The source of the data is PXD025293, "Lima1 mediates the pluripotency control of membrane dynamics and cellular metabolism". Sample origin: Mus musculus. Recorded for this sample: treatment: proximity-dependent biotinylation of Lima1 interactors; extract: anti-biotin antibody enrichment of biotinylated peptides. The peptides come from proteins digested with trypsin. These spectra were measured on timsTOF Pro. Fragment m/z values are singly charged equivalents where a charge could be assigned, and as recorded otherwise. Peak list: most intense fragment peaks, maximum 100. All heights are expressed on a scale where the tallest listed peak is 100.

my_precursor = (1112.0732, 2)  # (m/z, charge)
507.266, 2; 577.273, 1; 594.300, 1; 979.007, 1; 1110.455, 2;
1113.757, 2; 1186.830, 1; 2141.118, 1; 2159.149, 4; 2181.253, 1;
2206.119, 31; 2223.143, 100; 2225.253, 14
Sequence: QLGAHSPSTLLTTLM(+15.99)FFNTK 0.60
Peak labels: b5 (507.266); b6-NH3 (577.273); b6 (594.300); precursor (2223.143)